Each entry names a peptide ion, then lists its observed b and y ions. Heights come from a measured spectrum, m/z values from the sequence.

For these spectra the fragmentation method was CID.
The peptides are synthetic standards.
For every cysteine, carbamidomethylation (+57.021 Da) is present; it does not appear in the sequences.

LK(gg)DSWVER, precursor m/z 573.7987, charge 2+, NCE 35
175.119 = 40 "y1"
304.162 = 100 "y2"
356.229 = 150 "b2"
403.230 = 140 "y3"
471.256 = 130 "b3"
517.257 = 550 "y7^2"
558.288 = 20 "b4"
589.309 = 100 "y4"
676.341 = 320 "y5"
744.367 = 50 "b5"
791.368 = 1000 "y6"
843.436 = 60 "b6"
972.479 = 50 "b7"
1033.506 = 30 "y7"

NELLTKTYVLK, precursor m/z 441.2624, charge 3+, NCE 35
244.093 = 114 "b2"
260.197 = 25 "y2"
261.668 = 25 "y4^2"
312.192 = 63 "y5^2"
350.205 = 38 "b6^2"
357.177 = 63 "b3"
359.265 = 51 "y3"
376.239 = 51 "y6^2"
400.729 = 25 "b7^2"
426.763 = 203 "y7^2"
470.261 = 13 "b4"
482.261 = 25 "b8^2"
483.305 = 291 "y8^2"
522.329 = 63 "y4"
531.795 = 38 "b9^2"
539.847 = 1000 "y9^2"
571.309 = 13 "b5"
604.368 = 190 "y10^2"
623.376 = 114 "y5"

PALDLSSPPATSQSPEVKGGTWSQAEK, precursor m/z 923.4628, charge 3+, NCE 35
397.208 = 80 "b4"
482.230 = 20 "y9^2"
510.292 = 40 "b5"
595.812 = 10 "y11^2"
597.324 = 30 "b6"
684.356 = 60 "b7"
708.859 = 40 "y13^2"
752.376 = 20 "y14^2"
816.405 = 10 "y15^2"
849.410 = 10 "y7"
859.921 = 50 "y16^2"
903.468 = 10 "b18^2"
906.432 = 40 "y8"
910.445 = 20 "y17^2"
945.963 = 10 "y18^2"
963.453 = 50 "y9"
994.490 = 80 "y19^2"
1043.016 = 1000 "y20^2"
1086.532 = 350 "y21^2"
1091.548 = 20 "y10"
1104.053 = 30 "b22^2"
1130.048 = 490 "y22^2"
1186.590 = 170 "y23^2"
1244.104 = 140 "y24^2"
1300.646 = 90 "y25^2"
1416.712 = 10 "y13"

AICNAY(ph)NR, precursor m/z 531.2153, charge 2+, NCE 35
175.119 = 20 "y1"
185.128 = 30 "b2"
289.162 = 40 "y2"
345.159 = 110 "b3"
439.155 = 1000 "y6^2"
459.202 = 30 "b4"
495.697 = 40 "y7^2"
603.229 = 100 "y4"
717.272 = 250 "y5"
773.269 = 20 "b6"
877.302 = 170 "y6"
887.312 = 10 "b7"

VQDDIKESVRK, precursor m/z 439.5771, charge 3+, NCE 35
152.111 = 20 "y2^2"
228.134 = 170 "b2"
245.161 = 30 "y4^2"
309.682 = 20 "y5^2"
343.161 = 20 "b3"
373.730 = 30 "y6^2"
414.709 = 20 "b7^2"
430.272 = 530 "y7^2"
458.188 = 150 "b4"
487.785 = 90 "y8^2"
489.314 = 40 "y4"
545.299 = 1000 "y9^2"
571.272 = 20 "b5"
585.809 = 20 "b10^2"
609.328 = 390 "y10^2"
618.357 = 60 "y5"

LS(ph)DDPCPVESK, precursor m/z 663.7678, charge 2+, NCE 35
234.145 = 180 "y2"
281.090 = 20 "b2"
363.187 = 130 "y3"
396.117 = 20 "b3"
408.700 = 120 "y7^2"
462.256 = 20 "y4"
466.213 = 20 "y8^2"
511.144 = 430 "b4"
523.727 = 20 "y9^2"
559.309 = 450 "y5"
607.226 = 50 "y10^2"
608.196 = 50 "b5"
719.339 = 30 "y6"
768.227 = 200 "b6"
816.392 = 1000 "y7"
865.280 = 10 "b7"
931.419 = 90 "y8"
964.348 = 60 "b8"
1046.446 = 60 "y9"
1093.391 = 100 "b9"
1180.423 = 10 "b10"
1213.444 = 20 "y10"

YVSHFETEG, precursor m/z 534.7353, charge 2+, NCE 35
205.082 = 30 "y2"
263.139 = 70 "b2"
306.130 = 70 "y3"
382.174 = 20 "b6^2"
432.698 = 60 "b7^2"
435.172 = 20 "y4"
487.230 = 40 "b4"
497.219 = 1000 "b8^2"
582.241 = 20 "y5"
634.298 = 30 "b5"
763.341 = 270 "b6"
806.332 = 220 "y7"
864.389 = 270 "b7"
993.431 = 10 "b8"

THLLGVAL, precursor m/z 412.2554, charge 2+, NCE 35
132.102 = 260 "y1"
203.139 = 520 "y2"
302.207 = 10 "y3"
311.190 = 10 "b6^2"
346.708 = 310 "b7^2"
352.198 = 30 "b3"
359.229 = 50 "y4"
465.282 = 70 "b4"
472.313 = 20 "y5"
522.303 = 20 "b5"
621.372 = 890 "b6"
692.409 = 1000 "b7"

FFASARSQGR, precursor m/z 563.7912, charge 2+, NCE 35
175.119 = 333 "y1"
232.140 = 100 "y2"
295.144 = 1000 "b2"
302.170 = 100 "y5^2"
337.688 = 233 "y6^2"
360.199 = 267 "y3"
366.181 = 333 "b3"
381.204 = 367 "y7^2"
384.195 = 100 "b7^2"
416.723 = 633 "y8^2"
447.231 = 1000 "y4"
448.225 = 233 "b8^2"
453.213 = 100 "b4"
476.735 = 133 "b9^2"
490.257 = 400 "y9^2"
524.250 = 267 "b5"
603.332 = 133 "y5"
674.369 = 100 "y6"
680.352 = 567 "b6"
761.401 = 133 "y7"
767.383 = 133 "b7"
832.438 = 167 "y8"
895.442 = 200 "b8"
952.464 = 900 "b9"

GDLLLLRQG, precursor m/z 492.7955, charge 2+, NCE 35
204.098 = 200 "y2"
286.140 = 180 "b3"
350.229 = 20 "y6^2"
360.199 = 560 "y3"
391.250 = 60 "b7^2"
399.224 = 370 "b4"
406.771 = 130 "y7^2"
455.279 = 1000 "b8^2"
464.285 = 30 "y8^2"
473.283 = 820 "y4"
512.308 = 570 "b5"
586.367 = 710 "y5"
625.392 = 490 "b6"
699.451 = 200 "y6"
781.493 = 700 "b7"
812.535 = 10 "y7"

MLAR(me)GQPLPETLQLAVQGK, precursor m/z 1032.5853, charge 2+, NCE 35
316.169 = 20 "b3"
332.193 = 80 "y3"
431.261 = 180 "y4"
486.286 = 40 "b4"
502.298 = 170 "y5"
543.307 = 40 "b5"
592.338 = 20 "y11^2"
604.826 = 40 "b11^2"
615.382 = 170 "y6"
648.880 = 10 "y12^2"
661.368 = 110 "b12^2"
671.366 = 320 "b6"
697.406 = 30 "y13^2"
725.398 = 260 "b13^2"
743.441 = 220 "y7"
761.435 = 60 "y14^2"
768.419 = 60 "b7"
781.940 = 310 "b14^2"
817.458 = 350 "b15^2"
856.525 = 90 "y8"
866.993 = 140 "b16^2"
881.503 = 1000 "b8"
910.523 = 90 "y17^2"
931.022 = 80 "b17^2"
957.573 = 180 "y9"
959.533 = 200 "b18^2"
967.065 = 20 "y18^2"
978.555 = 30 "b9"
1086.615 = 30 "y10"
1107.598 = 260 "b10"
1183.668 = 550 "y11"
1208.646 = 160 "b11"
1296.752 = 30 "y12"
1321.730 = 330 "b12"
1393.805 = 270 "y13"
1449.788 = 280 "b13"
1562.872 = 330 "b14"
1578.885 = 90 "y15"
1633.909 = 390 "b15"
1732.978 = 520 "b16"
1861.036 = 90 "b17"

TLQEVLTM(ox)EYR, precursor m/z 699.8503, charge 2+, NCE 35
215.139 = 20 "b2"
338.182 = 190 "y2"
343.198 = 50 "b3"
358.158 = 30 "y5^2"
464.234 = 10 "y7^2"
467.225 = 260 "y3"
472.240 = 200 "b4"
571.309 = 360 "b5"
592.784 = 760 "y9^2"
614.260 = 380 "y4"
649.326 = 60 "y10^2"
684.393 = 390 "b6"
715.308 = 860 "y5"
785.440 = 150 "b7"
828.392 = 1000 "y6"
927.460 = 330 "y7"
932.476 = 170 "b8"
1056.503 = 360 "y8"
1061.518 = 200 "b9"
1184.562 = 150 "y9"
1224.582 = 250 "b10"